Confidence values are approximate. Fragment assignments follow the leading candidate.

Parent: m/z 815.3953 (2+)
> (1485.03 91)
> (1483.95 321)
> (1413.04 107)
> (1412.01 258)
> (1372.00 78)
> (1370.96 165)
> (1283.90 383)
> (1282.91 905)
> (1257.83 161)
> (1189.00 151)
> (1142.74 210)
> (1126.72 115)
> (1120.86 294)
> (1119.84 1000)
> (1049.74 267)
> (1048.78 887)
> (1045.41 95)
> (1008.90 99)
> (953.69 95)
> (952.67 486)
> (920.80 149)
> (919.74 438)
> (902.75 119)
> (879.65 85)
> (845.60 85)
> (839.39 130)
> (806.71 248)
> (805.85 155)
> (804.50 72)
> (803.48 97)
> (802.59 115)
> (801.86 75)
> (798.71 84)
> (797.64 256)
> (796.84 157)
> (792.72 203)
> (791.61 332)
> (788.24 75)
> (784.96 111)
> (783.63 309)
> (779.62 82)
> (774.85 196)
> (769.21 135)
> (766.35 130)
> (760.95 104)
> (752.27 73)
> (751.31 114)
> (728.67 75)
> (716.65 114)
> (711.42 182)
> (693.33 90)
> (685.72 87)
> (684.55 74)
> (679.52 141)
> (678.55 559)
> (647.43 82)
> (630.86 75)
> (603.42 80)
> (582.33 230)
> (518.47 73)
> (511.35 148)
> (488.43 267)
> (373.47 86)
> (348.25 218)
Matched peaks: 373.47 [y3 +LLK] | 488.43 [y4 +D] | 678.55 [y5 +W[+3.9949]] | 791.61 [y6 +L] | 919.74 [y7 +Q] | 1048.78 [y8 +E] | 1119.84 [y9 +A] | 1282.91 [y10 +Y] | 1412.01 [y11 +E] | 348.25 [b3 +M[+15.9949]AE] | 511.35 [b4 +Y] | 582.33 [b5 +A] | 711.42 [b6 +E] | 839.39 [b7 +Q] | 952.67 [b8 +L] | 1142.74 [b9 +W[+3.9949]] | 1257.83 [b10 +D] | 1370.96 [b11 +L] | 1483.95 [b12 +L] | 902.75 [y7-NH3] | 693.33 [b6-H2O] | 806.71 [prec-H2O^2] | 679.52 [y5 iso1] | 792.72 [y6 iso1] | 920.80 [y7 iso1] | 953.69 [b8 iso1] | 1049.74 [y8 iso1] | 1120.86 [y9 iso1] | 1283.90 [y10 iso1] | 1372.00 [b11 iso1] | 1413.04 [y11 iso1] | 1485.03 [b12 iso1]
Call: M[+15.9949]AEYAEQLW[+3.9949]DLLK - very likely
Molecular formula: C73H112N16O24S | Calculated mass: 1628.7756 Da | Share of listed intensity explained: 72% | Observed mass: 1628.776 Da

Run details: This sample is of Selaginella moellendorffii origin. Sample conditions: run type: fraction series; material: green tissue; extract: native protein extract, size exclusion chromatography; fraction: SEC fraction 06. Proteins were subjected to digestion with trypsin. Spectra from Orbitrap Fusion Lumos. The fragment scans are low resolution (about ±0.5 m/z).